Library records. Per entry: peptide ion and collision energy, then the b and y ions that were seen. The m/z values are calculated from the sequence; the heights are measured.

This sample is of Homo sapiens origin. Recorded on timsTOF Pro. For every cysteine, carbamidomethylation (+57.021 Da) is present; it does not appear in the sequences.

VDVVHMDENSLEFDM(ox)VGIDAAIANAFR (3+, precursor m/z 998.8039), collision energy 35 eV
1. mz[322.187] = 59 [y2]
2. mz[413.239] = 45 [b4]
3. mz[507.267] = 26 [y4]
4. mz[578.305] = 9 [y5]
5. mz[691.389] = 45 [y6]
6. mz[758.343] = 36 [b13++]
7. mz[762.426] = 35 [y7]
8. mz[833.463] = 62 [y8]
9. mz[889.374] = 41 [b15++]
10. mz[925.408] = 100 [b8]
11. mz[948.490] = 29 [y9]
12. mz[967.419] = 98 [b17++]
13. mz[1023.961] = 82 [b18++]
14. mz[1118.595] = 42 [y11]
15. mz[1152.512] = 90 [b21++]
16. mz[1217.664] = 56 [y12]

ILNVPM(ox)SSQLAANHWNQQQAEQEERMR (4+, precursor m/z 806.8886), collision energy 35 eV
1. mz[462.261] = 60 [y3]
2. mz[720.346] = 59 [y5]
3. mz[848.404] = 100 [y6]
4. mz[1025.002] = 85 [b18++]
5. mz[1089.031] = 47 [b19++]

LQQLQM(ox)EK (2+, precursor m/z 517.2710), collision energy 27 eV
1. mz[242.150] = 90 [b2]
2. mz[370.208] = 87 [b3]
3. mz[423.191] = 68 [y3]
4. mz[551.249] = 25 [y4]
5. mz[664.333] = 59 [y5]
6. mz[758.387] = 60 [b6]
7. mz[792.392] = 100 [y6]
8. mz[887.429] = 72 [b7]
9. mz[920.451] = 41 [y7]

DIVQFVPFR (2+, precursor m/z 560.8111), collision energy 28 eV
1. mz[229.118] = 49 [b2]
2. mz[328.187] = 99 [b3]
3. mz[419.240] = 41 [y3]
4. mz[456.245] = 28 [b4]
5. mz[518.309] = 64 [y4]
6. mz[603.314] = 16 [b5]
7. mz[665.377] = 100 [y5]
8. mz[702.382] = 21 [b6]
9. mz[793.436] = 31 [y6]
10. mz[892.504] = 41 [y7]

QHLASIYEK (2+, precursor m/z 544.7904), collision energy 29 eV
1. mz[276.155] = 65 [y2]
2. mz[379.209] = 40 [b3]
3. mz[439.219] = 90 [y3]
4. mz[450.246] = 100 [b4]
5. mz[639.335] = 60 [y5]
6. mz[650.362] = 73 [b6]
7. mz[710.372] = 56 [y6]
8. mz[813.425] = 41 [b7]
9. mz[823.456] = 62 [y7]
10. mz[960.515] = 44 [y8]

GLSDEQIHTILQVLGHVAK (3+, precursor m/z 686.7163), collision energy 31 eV
1. mz[258.145] = 52 [b3]
2. mz[317.218] = 52 [y3]
3. mz[373.172] = 6 [b4]
4. mz[426.259] = 51 [y8++]
5. mz[454.277] = 59 [y4]
6. mz[502.214] = 92 [b5]
7. mz[511.299] = 24 [y5]
8. mz[547.777] = 65 [b10++]
9. mz[604.320] = 44 [b11++]
10. mz[624.383] = 37 [y6]
11. mz[630.273] = 33 [b6]
12. mz[658.396] = 41 [y12++]
13. mz[668.349] = 53 [b12++]
14. mz[714.938] = 47 [y13++]
15. mz[723.451] = 35 [y7]
16. mz[778.967] = 100 [y14++]
17. mz[843.489] = 16 [y15++]
18. mz[851.510] = 35 [y8]
19. mz[871.465] = 28 [b16++]
20. mz[901.002] = 38 [y16++]
21. mz[920.999] = 10 [b17++]
22. mz[944.518] = 37 [y17++]
23. mz[964.594] = 32 [y9]
24. mz[981.464] = 28 [b9]
25. mz[1094.548] = 17 [b10]
26. mz[1207.632] = 45 [b11]
27. mz[1315.784] = 49 [y12]

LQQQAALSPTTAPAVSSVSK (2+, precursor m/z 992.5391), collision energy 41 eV
1. mz[333.213] = 57 [y3]
2. mz[498.267] = 75 [b4]
3. mz[507.277] = 53 [y5]
4. mz[569.304] = 57 [b5]
5. mz[606.346] = 21 [y6]
6. mz[640.341] = 77 [b6]
7. mz[753.425] = 100 [b7]
8. mz[774.436] = 38 [y8]
9. mz[840.457] = 90 [b8]
10. mz[845.473] = 35 [y9]
11. mz[1047.568] = 37 [y11]
12. mz[1144.621] = 14 [y12]
13. mz[1210.643] = 39 [b12]
14. mz[1231.653] = 44 [y13]
15. mz[1344.737] = 27 [y14]
16. mz[1486.811] = 32 [y16]